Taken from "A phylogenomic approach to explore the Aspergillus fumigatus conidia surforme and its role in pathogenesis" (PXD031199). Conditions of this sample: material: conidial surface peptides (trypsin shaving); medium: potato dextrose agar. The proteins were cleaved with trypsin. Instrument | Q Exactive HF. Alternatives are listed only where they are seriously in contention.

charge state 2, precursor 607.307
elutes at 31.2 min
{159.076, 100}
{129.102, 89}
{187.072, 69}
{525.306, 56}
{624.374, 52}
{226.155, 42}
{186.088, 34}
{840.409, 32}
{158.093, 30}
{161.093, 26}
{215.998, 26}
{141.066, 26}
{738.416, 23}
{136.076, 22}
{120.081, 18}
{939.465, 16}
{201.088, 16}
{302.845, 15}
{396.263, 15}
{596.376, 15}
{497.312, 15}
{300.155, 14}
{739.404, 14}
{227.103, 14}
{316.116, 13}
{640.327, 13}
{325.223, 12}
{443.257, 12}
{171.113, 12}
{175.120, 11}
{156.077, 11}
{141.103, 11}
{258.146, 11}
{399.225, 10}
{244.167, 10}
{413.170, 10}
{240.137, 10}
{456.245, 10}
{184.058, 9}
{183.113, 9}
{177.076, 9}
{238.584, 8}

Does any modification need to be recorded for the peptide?
No.

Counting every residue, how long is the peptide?
12 residues long.

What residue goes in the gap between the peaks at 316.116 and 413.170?
Subtraction gives 97.054, which matches the residue mass of proline (P) (97.053).

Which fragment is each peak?
a2 159.076; y2 161.093; b2 187.072; internal VAE 300.155; b3 316.116; internal PKV 325.223; internal PKVA 396.263; internal VAEV 399.225; b4 413.170; internal PKVAE 525.306; internal PKVAEV 624.374; b6 640.327; b8 840.409; b9 939.465

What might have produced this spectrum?
DAEPKVAEVNAA [99%]

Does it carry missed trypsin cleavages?
The number of missed sites is 1: after K5.

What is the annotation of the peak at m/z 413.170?
What appears at m/z 413.170 is b4, namely the first 4 residues (DAEP), charge 1+.

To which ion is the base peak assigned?
Ion a2 is the peak at m/z 159.076: the first 2 residues (DA), charge 1+, minus CO.

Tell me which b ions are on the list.
b2, b3, b4, b6, b8 and b9.